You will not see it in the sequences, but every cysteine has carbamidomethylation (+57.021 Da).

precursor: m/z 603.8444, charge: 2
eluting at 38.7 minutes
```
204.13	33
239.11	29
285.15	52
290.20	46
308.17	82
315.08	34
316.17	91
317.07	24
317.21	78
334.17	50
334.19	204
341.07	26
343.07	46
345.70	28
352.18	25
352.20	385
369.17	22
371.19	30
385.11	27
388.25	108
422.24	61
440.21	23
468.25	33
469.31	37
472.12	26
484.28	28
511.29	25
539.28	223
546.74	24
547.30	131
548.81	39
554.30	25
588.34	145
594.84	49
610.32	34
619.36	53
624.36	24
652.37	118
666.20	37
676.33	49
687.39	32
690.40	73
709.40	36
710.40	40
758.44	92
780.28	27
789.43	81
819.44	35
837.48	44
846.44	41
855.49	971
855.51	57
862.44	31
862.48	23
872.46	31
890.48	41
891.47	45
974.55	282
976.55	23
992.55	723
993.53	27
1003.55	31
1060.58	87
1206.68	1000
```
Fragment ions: 204.13: y2; 317.21: y3; 334.19: b3-H2O; 345.70: b7++; 352.20: b3; 388.25: y4; 468.25: internal PAVAE; 539.28: internal PAVAEA; 547.30: y11++; 588.34: y6; 594.84: precursor-H2O++; 619.36: b6; 690.40: b7; 758.44: y8; 819.44: b8; 837.48: y9-H2O; 855.49: y9; 862.48: a9; 872.46: b9-H2O; 890.48: b9; 891.47: b9 iso1; 974.55: y10-H2O; 992.55: y10; 1003.55: b10; 1060.58: b11; 1206.68: precursor
Best hit: LTHPAVAEALGK (prob. 0.99)
Molecular formula: C54H91N15O16 | Precursor mass error: -2.1 ppm | Share of listed intensity explained: 76% | Cleavages seen: 10 of 11 | Protein: Alanine dehydrogenase (CCNA_03689, A0A0H3CC84)

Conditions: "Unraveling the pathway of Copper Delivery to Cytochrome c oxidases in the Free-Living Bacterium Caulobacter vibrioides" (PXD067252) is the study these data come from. Species: Caulobacter vibrioides NA1000. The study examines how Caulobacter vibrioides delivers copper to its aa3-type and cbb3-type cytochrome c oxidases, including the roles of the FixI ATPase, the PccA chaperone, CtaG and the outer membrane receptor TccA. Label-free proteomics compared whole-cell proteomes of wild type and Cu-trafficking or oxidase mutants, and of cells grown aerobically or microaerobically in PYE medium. Experimental condition: strain: NA1000; material: whole cells. For digestion, trypsin was used. Measurements were performed with timsTOF Pro as the instrument.